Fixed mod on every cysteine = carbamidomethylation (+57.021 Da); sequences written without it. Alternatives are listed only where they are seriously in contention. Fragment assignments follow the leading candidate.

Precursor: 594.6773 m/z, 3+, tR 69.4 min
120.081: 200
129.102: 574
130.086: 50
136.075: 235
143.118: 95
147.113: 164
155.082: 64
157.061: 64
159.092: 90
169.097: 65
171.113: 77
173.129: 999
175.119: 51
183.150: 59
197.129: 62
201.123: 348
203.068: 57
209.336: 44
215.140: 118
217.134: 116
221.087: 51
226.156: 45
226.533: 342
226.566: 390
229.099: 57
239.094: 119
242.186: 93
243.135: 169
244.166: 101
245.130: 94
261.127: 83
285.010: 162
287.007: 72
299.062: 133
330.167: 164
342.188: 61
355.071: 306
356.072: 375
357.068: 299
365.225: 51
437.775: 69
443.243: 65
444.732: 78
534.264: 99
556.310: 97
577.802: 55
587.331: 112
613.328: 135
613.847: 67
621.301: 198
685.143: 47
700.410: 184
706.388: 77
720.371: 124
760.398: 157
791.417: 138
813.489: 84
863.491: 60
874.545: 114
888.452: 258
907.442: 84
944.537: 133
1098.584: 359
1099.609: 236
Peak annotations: 129.102 -> y1-H2O, 130.086 -> y1-NH3, 147.113 -> y1, 159.092 -> imm. W, 173.129 -> a2, 201.123 -> b2, 330.167 -> b3, 443.243 -> b4, 444.732 -> y9 2+, 534.264 -> y5, 613.847 -> y12 2+, 621.301 -> y6, 720.371 -> y7, 791.417 -> y8, 888.452 -> y9, 1098.584 -> y11
Leading candidate: SIEILKPLPAVSGSGWK (99%)
Chemical formula: C83H136N20O23; Calculated mass: 1781.0087 Da; Mass error: +0.8 ppm; Explained intensity: 39%; Bonds covered: 11 of 16; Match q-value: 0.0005; Protein: Uncharacterized protein (FOMPIDRAFT_1026592, S8DQ12); Observed mass: 1781.010 Da; Specificity: one end was not made by the enzyme

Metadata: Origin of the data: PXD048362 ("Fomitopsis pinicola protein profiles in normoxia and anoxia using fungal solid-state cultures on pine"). The sample was taken from Fomitopsis pinicola. The digesting enzyme was trypsin. Spectra from Orbitrap Exploris 480.